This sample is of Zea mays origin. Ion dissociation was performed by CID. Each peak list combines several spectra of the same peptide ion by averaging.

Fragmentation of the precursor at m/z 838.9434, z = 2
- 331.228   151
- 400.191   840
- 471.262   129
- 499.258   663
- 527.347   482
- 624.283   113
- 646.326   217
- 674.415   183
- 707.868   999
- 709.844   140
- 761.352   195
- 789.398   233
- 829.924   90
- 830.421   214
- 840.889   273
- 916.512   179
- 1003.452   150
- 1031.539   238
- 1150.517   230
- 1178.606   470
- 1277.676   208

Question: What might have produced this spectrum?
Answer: VYHVFDNQFPVAIK - confident, 99%

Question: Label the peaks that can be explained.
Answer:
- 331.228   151 [y3]
- 400.191   840 [b3]
- 471.262   129 [a4]
- 499.258   663 [b4]
- 527.347   482 [y5]
- 624.283   113 [b10(2+)]
- 646.326   217 [b5]
- 674.415   183 [y6]
- 707.868   999 [y12(2+)]
- 709.844   140 [n/a]
- 761.352   195 [b6]
- 789.398   233 [y13(2+)]
- 829.924   90 [precursor-H2O(2+)]
- 830.421   214 [precursor-NH3(2+)]
- 840.889   273 [n/a]
- 916.512   179 [y8]
- 1003.452   150 [b8]
- 1031.539   238 [y9]
- 1150.517   230 [b9]
- 1178.606   470 [y10]
- 1277.676   208 [y11]

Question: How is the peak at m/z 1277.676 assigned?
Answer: At m/z 1277.676 the ion is y11, which denotes the last 11 residues (VFDNQFPVAIK), charge 1+.

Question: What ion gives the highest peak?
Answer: For m/z 707.868, the assignment is y12(2+): the last 12 residues (HVFDNQFPVAIK), charge 2+.

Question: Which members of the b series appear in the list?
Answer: b3, b4, b5, b6, b8, b9 and b10.

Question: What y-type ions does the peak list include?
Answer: y3, y5, y6, y8, y9, y10, y11, y12 and y13.